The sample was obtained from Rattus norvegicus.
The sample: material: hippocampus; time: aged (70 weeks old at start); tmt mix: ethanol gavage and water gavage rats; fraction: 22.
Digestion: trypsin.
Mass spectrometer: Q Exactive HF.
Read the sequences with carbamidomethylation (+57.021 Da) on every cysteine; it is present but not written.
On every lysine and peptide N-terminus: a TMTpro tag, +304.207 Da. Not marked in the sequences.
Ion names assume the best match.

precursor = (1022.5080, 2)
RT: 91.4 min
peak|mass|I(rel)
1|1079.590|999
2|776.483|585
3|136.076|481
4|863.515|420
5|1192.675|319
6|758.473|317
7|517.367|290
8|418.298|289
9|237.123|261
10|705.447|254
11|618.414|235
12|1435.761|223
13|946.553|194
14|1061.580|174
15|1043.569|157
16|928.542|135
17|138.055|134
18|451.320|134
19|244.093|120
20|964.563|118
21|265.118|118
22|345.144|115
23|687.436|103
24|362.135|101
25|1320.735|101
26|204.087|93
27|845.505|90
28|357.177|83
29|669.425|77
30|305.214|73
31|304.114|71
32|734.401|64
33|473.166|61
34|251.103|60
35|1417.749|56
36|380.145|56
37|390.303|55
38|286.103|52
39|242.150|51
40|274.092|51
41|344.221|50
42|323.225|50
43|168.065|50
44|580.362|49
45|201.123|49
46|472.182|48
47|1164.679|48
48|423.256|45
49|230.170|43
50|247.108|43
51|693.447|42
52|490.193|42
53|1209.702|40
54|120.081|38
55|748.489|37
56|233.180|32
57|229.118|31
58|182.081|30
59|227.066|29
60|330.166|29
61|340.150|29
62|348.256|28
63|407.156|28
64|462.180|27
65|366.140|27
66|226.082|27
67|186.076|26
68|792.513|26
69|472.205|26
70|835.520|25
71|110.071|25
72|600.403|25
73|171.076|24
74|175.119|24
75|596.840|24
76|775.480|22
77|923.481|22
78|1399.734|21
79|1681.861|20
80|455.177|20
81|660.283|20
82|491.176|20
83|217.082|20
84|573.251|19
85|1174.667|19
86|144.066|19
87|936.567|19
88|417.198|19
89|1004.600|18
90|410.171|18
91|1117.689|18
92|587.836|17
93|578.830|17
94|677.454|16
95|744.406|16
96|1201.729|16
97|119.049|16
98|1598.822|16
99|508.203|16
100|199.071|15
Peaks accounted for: 182.081 y1, 345.144 y2, 418.298 b1, 517.367 b2, 618.414 b3, 705.447 b4, 776.483 b5, 863.515 b6, 964.563 b7, 1079.590 b8, 1192.675 b9, 1320.735 b10, 1435.761 b11, 1598.822 b12, 600.403 b3-H2O, 687.436 b4-H2O, 758.473 b5-H2O, 845.505 b6-H2O, 946.553 b7-H2O, 1061.580 b8-H2O, 1174.667 b9-H2O, 1417.749 b11-H2O, 1681.861 b13-H2O, 390.303 a1, 677.454 a4, 748.489 a5, 835.520 a6, 936.567 a7, 1164.679 a9, 199.071 int. TD-H2O, 201.123 int. VT, 217.082 int. TD, 229.118 int. DL, 237.123 int. YT-CO, 242.150 int. LQ, 244.093 int. QD, 247.108 int. YT-H2O, 265.118 int. YT, 286.103 int. STD-H2O, 304.114 int. STD, 330.166 int. TDL, 357.177 int. DLQ, 362.135 int. DYT-H2O, 380.145 int. DYT, 407.156 int. QDY, 417.198 int. STDL, 472.205 int. DLQD, 508.203 int. QDYT, 136.076 imm. Y, 305.214 tag ion
Best match: IVTSASTDLQDYTYY (0.99)
Modified residues: only the fixed ones
Elemental formula: C86[13C]7H139N17[15N]2O32
Calculated monoisotopic mass: 2043.0009 Da
Backbone bonds with an ion: 14 of 14
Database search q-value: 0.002
Protein: AP-2 complex subunit alpha-2 (Ap2a2, P18484)
Protein positions: 236-250
Organism: Rattus norvegicus
Neutral mass: 2043.001 Da
Cleavage: one end was not made by the enzyme
Stretches of unproven order: none